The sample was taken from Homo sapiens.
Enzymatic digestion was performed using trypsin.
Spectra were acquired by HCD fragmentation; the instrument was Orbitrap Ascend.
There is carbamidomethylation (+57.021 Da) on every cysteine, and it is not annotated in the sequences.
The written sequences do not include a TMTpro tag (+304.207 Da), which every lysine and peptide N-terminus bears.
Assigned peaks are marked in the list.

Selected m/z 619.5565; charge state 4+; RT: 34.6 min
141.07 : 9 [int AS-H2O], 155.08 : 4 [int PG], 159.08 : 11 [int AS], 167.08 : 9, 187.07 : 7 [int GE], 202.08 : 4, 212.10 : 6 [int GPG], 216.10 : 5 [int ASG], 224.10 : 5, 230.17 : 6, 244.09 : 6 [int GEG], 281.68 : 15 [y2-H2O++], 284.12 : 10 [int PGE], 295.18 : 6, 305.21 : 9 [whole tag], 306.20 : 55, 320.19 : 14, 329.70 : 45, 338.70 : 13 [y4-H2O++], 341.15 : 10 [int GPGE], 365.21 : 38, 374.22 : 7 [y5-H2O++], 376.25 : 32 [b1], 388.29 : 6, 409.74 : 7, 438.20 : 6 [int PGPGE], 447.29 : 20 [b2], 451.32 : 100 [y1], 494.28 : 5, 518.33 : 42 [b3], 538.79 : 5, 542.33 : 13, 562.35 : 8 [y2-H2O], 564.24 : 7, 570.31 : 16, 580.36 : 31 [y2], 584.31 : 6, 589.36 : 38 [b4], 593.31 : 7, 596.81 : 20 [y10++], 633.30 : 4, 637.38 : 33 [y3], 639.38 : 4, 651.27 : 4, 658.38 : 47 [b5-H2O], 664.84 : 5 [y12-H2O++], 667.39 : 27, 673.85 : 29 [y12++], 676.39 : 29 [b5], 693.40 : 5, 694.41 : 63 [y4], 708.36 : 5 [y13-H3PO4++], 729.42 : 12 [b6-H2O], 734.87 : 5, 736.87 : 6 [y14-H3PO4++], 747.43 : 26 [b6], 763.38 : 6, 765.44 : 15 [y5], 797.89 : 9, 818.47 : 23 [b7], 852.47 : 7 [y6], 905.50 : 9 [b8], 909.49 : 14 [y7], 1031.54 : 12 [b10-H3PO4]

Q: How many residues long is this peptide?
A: Residues: 22.

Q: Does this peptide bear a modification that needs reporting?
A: Yes, record phosphorylation on S10.

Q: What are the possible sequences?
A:
1. AAAASAASGS[Phospho]PGPGEGSAGGEK - 98%